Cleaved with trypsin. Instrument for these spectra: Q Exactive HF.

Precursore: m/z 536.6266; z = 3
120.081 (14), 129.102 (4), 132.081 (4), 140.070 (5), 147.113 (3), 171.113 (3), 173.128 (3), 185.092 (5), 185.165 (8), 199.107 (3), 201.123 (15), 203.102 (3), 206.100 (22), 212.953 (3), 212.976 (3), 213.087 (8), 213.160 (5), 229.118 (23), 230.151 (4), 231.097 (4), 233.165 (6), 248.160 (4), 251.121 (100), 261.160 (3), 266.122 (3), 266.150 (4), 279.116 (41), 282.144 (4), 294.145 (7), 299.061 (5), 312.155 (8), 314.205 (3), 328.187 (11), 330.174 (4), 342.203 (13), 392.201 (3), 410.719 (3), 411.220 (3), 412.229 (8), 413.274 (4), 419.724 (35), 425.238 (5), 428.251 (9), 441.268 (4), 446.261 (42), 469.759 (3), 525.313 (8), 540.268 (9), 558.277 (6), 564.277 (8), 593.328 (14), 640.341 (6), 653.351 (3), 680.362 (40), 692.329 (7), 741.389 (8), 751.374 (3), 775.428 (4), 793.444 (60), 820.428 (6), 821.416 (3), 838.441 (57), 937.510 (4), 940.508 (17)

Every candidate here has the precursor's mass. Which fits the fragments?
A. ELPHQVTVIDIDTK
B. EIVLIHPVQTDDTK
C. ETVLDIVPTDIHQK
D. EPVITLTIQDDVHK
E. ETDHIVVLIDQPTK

ETVLDIVPTDIHQK (C). Matched b and y ions stand at 2 for A, 3 for B, 10 for C, 1 for D and 3 for E.

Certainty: 0.99
Peaks accounted for: 129.102 (y1-18), 147.113 (y1), 203.102 (a2), 213.087 (b2-18), 231.097 (b2), 312.155 (b3-18), 314.205 (int(TVL)), 328.187 (int(VLD)), 342.203 (int(LDI)), 410.719 (y7-18(2+)), 411.220 (y7-18(2+) 13C), 412.229 (y3), 419.724 (y7(2+)), 425.238 (b4-18), 441.268 (int(VLDI)), 525.313 (y4), 540.268 (b5-18), 558.277 (b5), 564.277 (int(PTDIH)), 640.341 (y5), 653.351 (b6-18), 741.389 (y6), 820.428 (y7-18), 821.416 (y7-17), 838.441 (y7), 937.510 (y8)
Looks chimeric with: MFLSFPTTK, charge 2, m/z 536.28; its peaks: 248.160 (y2), 279.116 (b2), 392.201 (b3), 446.261 (y4), 593.328 (y5), 680.362 (y6), 793.444 (y7), 940.508 (y8)